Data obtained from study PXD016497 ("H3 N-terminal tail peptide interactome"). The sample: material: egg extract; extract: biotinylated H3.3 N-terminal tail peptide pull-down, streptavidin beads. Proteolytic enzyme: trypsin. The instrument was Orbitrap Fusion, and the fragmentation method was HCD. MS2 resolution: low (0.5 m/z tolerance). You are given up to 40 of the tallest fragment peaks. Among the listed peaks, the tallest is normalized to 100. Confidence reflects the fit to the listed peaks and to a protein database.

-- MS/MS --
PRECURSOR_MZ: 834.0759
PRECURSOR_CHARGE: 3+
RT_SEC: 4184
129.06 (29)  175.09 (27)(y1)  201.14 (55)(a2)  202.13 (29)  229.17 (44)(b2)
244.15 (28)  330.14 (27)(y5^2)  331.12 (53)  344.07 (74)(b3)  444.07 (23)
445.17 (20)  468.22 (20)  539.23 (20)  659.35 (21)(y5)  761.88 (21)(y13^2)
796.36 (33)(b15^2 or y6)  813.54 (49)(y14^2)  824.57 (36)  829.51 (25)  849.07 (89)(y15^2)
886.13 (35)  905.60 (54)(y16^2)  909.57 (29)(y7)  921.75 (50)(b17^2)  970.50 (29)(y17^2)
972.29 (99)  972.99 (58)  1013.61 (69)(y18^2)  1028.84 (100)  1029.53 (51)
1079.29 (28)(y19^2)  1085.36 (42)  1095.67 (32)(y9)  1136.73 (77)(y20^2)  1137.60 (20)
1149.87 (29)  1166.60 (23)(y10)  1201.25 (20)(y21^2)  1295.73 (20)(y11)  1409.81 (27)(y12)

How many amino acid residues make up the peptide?
The peptide has 22 residues.

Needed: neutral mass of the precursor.
In daltons, 2499.206, from (m/z − 1.00728) × 3.

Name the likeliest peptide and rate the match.
VEDMSELACLNEASVLHNLKER
Confidence in the match: confident
Also possible: none

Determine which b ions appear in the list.
b2, b3 and b17.

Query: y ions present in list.
y1, y5, y7, y9, y10, y11, y12, y13, y14, y15, y16, y17, y18, y19, y20 and y21.

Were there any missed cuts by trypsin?
The chain stayed uncut after K20, which makes 1.

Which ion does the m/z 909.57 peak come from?
The ion y7 accounts for m/z 909.57: the last 7 residues (LHNLKER), charge 1+.